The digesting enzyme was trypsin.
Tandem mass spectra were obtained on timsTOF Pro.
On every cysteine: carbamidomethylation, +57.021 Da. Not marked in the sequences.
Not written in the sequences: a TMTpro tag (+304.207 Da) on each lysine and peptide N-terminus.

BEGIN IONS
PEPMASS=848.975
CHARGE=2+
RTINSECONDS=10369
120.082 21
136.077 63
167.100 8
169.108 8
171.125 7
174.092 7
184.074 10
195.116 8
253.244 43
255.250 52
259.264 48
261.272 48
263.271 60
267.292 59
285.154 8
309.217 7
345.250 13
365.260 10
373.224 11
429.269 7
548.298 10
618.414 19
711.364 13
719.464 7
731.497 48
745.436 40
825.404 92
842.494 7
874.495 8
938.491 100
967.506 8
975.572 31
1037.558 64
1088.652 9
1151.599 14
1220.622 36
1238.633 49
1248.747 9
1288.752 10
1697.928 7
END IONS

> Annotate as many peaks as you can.
  136.077 Y immonium
  548.298 b2
  711.364 b3
  825.404 b4
  938.491 b5
  1037.558 b6
  1151.599 b7
  1220.622 b8-18
  1238.633 b8

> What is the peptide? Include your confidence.
QDYNLVNSLLTL - confident, 99%

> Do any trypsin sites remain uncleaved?
No, none.

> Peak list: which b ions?
b2, b3, b4, b5, b6, b7 and b8.

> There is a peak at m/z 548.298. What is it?
m/z 548.298 represents b2, namely the first 2 residues (QD), charge 1+.

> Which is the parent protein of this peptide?
FHF complex subunit HOOK interacting protein 2A (Fhip2a, A0A8C2MFB5), residues 253 to 264; number of other genes with the same peptide: 2.